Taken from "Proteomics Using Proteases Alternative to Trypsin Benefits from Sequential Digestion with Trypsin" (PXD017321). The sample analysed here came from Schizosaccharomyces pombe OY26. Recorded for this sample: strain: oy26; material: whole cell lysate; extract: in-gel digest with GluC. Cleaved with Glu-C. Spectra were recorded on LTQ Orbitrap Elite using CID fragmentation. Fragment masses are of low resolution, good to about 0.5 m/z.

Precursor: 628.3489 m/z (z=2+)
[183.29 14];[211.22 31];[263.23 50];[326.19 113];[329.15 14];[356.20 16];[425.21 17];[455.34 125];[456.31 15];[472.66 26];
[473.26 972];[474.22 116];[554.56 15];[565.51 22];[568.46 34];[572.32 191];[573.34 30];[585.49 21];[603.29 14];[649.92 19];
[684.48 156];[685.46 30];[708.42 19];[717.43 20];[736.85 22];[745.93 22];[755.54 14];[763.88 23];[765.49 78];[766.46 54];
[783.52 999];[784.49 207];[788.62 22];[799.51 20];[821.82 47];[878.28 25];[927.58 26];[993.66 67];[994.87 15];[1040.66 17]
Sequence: NTIKGAVVPLDE
Assignment confidence: confident, 99%
Chemical formula: C55H94N14O19
Theoretical neutral mass: 1254.6820 Da
Mass error: +1.0 ppm
Explained intensity: 84%
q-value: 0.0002
Protein's organism: Schizosaccharomyces pombe
Labelled peaks: 263.23 -> y2, 455.34 -> y4-H2O or y9-H2O²⁺, 473.26 -> y4, 474.22 -> y4 isotope, 568.46 -> b6-NH3, 572.32 -> y5, 573.34 -> y5 isotope, 585.49 -> b6, 684.48 -> b7, 685.46 -> b7 isotope, 765.49 -> b8-H2O, 783.52 -> b8, 784.49 -> b8 isotope, 799.51 -> y8, 927.58 -> y9, 993.66 -> b10